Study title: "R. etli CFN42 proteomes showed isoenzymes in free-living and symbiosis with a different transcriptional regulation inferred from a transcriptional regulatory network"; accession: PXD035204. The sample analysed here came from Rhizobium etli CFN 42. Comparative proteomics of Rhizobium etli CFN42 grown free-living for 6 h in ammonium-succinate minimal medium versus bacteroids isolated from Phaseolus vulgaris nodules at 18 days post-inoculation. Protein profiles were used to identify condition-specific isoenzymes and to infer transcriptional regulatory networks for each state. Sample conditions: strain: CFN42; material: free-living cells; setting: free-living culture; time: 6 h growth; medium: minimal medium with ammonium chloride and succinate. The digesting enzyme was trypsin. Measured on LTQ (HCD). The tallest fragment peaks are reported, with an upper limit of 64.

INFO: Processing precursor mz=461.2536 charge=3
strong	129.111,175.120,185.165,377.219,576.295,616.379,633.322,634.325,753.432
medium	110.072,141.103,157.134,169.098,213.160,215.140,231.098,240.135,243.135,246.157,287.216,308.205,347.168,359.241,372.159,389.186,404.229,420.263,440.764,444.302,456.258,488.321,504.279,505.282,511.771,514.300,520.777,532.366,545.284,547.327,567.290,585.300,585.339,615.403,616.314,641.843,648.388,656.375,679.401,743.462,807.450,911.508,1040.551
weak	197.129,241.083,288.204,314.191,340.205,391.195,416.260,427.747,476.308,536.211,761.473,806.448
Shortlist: {"VIEEGTHQSLIR": "very high, 99%"}
Chemical formula: C59H100N18O20 | Precursor error: +2.1 ppm | Intensity explained: 49% | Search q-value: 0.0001
Fragment ions:
- 175.120: y1
- 288.204: y2
- 488.321: y4
- 616.379: y5
- 753.432: y6
- 377.219: y6^2
- 427.747: y7^2
- 911.508: y8
- 456.258: y8^2
- 1040.551: y9
- 520.777: y9^2
- 585.300: y10^2
- 641.843: y11^2
- 213.160: b2
- 511.771: y9-18^2
- 576.295: y10-18^2
- 185.165: a2
- 215.140: int(IE-28)
- 243.135: int(IE)
- 110.072: H immonium